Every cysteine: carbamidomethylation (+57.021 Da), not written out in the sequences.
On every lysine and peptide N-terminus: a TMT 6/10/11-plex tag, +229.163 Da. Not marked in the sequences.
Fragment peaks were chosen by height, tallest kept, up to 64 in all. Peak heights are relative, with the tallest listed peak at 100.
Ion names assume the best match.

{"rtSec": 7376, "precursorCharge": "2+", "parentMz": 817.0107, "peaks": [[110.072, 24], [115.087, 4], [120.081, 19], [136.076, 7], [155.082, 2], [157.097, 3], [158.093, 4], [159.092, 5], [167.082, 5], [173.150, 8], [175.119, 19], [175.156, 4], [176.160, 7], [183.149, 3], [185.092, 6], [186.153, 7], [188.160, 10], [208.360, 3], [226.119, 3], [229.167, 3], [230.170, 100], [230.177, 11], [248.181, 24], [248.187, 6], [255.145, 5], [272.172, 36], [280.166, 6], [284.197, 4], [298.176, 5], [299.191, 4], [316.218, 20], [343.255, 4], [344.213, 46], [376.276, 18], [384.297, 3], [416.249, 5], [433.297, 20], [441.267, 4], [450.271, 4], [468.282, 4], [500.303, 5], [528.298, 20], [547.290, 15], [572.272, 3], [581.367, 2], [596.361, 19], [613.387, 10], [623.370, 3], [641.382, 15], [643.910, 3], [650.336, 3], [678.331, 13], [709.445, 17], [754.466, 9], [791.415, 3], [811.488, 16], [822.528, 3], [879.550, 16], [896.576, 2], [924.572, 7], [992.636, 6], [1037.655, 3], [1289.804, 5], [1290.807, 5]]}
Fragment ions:
376.276,y1
433.297,y2
596.361,y3
709.445,y4
822.528,y5
879.550,y6
992.636,y7
1289.804,y10
344.213,b1
441.267,b2
528.298,b3
641.382,b4
754.466,b5
811.488,b6
924.572,b7
1037.655,b8
623.370,b4-H2O
316.218,a1
500.303,a3
613.387,a4
896.576,a7
280.166,int(PSL-H2O)
284.197,int(LLG)
298.176,int(PSL)
468.282,int(PSLLG)
581.367,int(PSLLGI)
136.076,immonium Y
230.170,whole tag
1290.807,y10 M+1
Assignment: NPSLLGILYGK, probability 0.99
Molecular formula: C71[13C]8H131N15[15N]2O19 | Theoretical neutral mass: 1632.0016 Da | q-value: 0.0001 | Protein match: 1-acyl-sn-glycerol-3-phosphate acyltransferase gamma (AGPAT3, Q9NRZ7) | Location: 237-247

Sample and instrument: The specimen is from Homo sapiens. Conditions of this sample: run type: fraction series; material: cells; fraction: 8. Protein digestion was performed with trypsin. Instrument used: Q Exactive HF. Fragmentation used: HCD.